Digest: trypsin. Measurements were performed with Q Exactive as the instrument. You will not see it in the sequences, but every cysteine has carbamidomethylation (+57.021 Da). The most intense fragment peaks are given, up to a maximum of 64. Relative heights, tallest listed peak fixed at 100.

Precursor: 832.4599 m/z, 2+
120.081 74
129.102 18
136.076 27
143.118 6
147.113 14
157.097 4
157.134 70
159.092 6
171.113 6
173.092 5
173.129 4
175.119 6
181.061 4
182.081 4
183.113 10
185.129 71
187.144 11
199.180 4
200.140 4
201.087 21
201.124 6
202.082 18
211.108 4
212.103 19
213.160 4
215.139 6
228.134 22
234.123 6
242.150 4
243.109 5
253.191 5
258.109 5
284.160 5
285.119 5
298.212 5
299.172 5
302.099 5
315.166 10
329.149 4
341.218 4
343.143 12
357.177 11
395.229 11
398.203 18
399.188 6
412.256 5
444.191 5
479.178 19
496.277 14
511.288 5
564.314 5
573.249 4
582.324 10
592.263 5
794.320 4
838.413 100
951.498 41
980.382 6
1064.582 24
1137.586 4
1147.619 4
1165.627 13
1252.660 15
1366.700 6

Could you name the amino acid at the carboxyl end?
Lysine, symbol K.

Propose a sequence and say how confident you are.
* AIINSTILPNMTFTK (confidence 99%)

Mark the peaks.
y1	147.113
y3	395.229
y4	496.277
y7	838.413
y8	951.498
y9	1064.582
y10	1165.627
y11	1252.660
y12	1366.700
b2	185.129
b3	298.212
b4	412.256
y1-H2O	129.102
y10-H2O	1147.619
b6-H2O	582.324
a2	157.134
int(TI-CO)	187.144
int(IN-CO)	200.140
int(NS)	202.082
int(PN)	212.103
int(TI)	215.139
int(IN)	228.134
int(INS)	315.166
int(IIN)	341.218
int(PNM)	343.143
int(PNMT)	444.191
imm(F)	120.081

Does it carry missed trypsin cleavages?
It has none.

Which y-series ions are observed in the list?
y1, y3, y4, y7, y8, y9, y10, y11 and y12.

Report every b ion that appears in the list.
b2, b3 and b4.